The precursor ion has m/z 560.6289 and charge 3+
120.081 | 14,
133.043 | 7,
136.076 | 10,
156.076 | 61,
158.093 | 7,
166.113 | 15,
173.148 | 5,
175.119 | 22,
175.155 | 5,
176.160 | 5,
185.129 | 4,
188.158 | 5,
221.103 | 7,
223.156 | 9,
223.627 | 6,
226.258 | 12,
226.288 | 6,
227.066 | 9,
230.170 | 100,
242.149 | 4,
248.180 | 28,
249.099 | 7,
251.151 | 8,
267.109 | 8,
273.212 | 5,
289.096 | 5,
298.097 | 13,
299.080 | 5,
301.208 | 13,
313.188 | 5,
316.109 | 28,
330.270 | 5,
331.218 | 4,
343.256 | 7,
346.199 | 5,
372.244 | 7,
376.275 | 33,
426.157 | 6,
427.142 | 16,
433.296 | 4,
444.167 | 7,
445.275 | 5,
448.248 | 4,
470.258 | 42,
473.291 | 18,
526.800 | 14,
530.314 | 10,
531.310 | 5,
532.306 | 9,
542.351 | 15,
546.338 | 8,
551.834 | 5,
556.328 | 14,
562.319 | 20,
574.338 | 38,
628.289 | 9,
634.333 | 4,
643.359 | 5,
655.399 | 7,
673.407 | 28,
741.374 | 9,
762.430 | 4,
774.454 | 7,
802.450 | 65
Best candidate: [+229.1629]-AATTVEHLAIQC[+57.0215]H
How sure: 0.99
PTMs: a TMT 6/10/11-plex tag on the N-terminus and carbamidomethylation on C12; Formula: C69[13C]4H119N20[15N]O22S; Calculated monoisotopic mass: 1678.8664 Da; Intensity explained: 66%; Backbone bonds with an ion: 12 of 12; From protein: ATP-dependent RNA helicase DDX50 (DDX50, Q9BQ39); Location: 358-370; Order taken from the database: none
Explained peaks: 133.043 C(cam) immonium, 156.076 y1, 185.129 internal LA, 223.156 internal HL-CO, 230.170 whole tag, 242.149 internal IQ, 249.099 internal EH-H2O, 251.151 internal HL, 267.109 internal EH, 273.212 a1, 289.096 internal QC[+57.0215], 298.097 y2-H2O, 301.208 b1, 313.188 internal AIQ, 316.109 y2, 372.244 b2, 426.157 y3-H2O, 427.142 y3-NH3, 444.167 y3, 470.258 b7²⁺, 473.291 b3, 526.800 b8²⁺, 556.328 b4-H2O, 562.319 b9²⁺, 574.338 b4, 628.289 y5, 655.399 b5-H2O, 673.407 b5, 741.374 y6, 774.454 a6, 802.450 b6

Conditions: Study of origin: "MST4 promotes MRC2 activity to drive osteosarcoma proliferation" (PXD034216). organism=Homo sapiens. Conditions of this sample: strain: SaOS-2; material: osteosarcoma cells; tmt mix: MST4 overexpression and empty vector control, three replicates each. Digested with trypsin. Instrument used: Orbitrap Fusion. Fragmentation used: HCD.